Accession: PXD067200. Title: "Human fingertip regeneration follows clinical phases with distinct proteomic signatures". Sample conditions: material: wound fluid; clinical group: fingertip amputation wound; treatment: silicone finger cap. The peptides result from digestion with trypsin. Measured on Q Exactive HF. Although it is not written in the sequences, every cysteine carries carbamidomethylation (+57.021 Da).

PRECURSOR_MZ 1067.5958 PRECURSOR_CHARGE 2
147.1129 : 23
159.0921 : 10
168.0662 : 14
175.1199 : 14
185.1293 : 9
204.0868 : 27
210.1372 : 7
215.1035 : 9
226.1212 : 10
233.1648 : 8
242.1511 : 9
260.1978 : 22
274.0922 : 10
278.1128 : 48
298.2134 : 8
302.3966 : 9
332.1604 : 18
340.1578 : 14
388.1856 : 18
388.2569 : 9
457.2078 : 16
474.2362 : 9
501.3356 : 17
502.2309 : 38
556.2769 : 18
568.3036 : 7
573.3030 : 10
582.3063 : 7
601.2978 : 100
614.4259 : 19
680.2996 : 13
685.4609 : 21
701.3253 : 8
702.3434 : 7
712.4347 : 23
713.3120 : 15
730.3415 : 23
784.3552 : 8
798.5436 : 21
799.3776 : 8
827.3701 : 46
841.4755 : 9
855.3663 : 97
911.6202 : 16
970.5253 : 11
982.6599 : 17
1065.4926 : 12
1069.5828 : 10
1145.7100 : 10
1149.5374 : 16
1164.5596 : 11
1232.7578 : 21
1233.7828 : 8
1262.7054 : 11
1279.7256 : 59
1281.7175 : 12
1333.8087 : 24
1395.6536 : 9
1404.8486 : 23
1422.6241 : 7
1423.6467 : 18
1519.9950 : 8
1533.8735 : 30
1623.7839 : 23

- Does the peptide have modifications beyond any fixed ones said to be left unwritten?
  Yes, the following: cyclisation to pyroglutamate on the N-terminus.

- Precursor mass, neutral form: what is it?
  Taking the proton mass 1.00728 off the m/z and then multiplying by 2 gives 2133.177 Da.

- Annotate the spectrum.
  147.1129 y1; 260.1978 y2; 388.2569 y3; 501.3356 y4; 614.4259 y5; 685.4609 y6; 798.5436 y7; 911.6202 y8; 982.6599 y9; 1145.7100 y10; 1232.7578 y11; 1333.8087 y12; 1404.8486 y13; 1533.8735 y14; 388.1856 b3; 502.2309 b4; 601.2978 b5; 730.3415 b6; 713.3120 b6-NH3; 784.3552 b7-NH3; 474.2362 a4; 573.3030 a5; 702.3434 a6; 185.1293 int AL; 242.1511 int LQ; 278.1128 int YN; 298.2134 int ALL

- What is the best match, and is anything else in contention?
  (pyro)-QLYNVEATSYALLALLQLK, confident

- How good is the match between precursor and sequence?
  Theory gives m/z 1067.5934; the error is then +2.3 ppm.

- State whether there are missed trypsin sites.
  No.